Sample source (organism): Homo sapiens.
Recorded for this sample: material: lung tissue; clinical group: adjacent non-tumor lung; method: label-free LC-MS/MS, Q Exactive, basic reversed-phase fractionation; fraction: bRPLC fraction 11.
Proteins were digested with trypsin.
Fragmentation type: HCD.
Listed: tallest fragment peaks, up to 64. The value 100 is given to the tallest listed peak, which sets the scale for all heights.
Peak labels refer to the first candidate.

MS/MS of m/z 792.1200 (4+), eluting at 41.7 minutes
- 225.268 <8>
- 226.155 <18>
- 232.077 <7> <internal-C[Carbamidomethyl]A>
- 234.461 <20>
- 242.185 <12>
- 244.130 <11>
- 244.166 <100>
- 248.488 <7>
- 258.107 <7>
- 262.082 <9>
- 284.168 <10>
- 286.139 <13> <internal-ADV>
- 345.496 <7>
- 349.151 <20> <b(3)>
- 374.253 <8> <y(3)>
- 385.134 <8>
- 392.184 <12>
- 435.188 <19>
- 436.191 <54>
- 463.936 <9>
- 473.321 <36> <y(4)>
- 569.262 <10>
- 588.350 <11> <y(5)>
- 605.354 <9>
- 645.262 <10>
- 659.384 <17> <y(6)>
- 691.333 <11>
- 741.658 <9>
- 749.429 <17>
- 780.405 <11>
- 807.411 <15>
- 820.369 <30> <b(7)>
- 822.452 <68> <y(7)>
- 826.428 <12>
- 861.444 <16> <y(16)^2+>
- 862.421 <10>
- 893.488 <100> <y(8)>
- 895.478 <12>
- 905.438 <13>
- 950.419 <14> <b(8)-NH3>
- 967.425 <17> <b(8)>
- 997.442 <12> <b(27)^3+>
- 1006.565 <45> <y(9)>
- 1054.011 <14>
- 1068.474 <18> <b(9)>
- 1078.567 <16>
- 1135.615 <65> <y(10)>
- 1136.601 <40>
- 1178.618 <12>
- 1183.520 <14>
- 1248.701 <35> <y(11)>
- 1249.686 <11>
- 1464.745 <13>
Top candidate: NAYARDEFTNTC[Carbamidomethyl]AADSEIELAYADVAKR as its M+1 isotope, 75%; alternatively NAYARDEFTN[Deamidated]TC[Carbamidomethyl]AADSEIELAYADVAKR, 15%
A deamidated peptide is hard to tell from a heavier isotope of the unmodified one.
Protein match: Chloride intracellular channel protein 5 (CLIC5, Q9NZA1)
Position in protein: 379-406
Protein's organism: Homo sapiens
Measured neutral mass: 3164.451 Da (M+1 peak)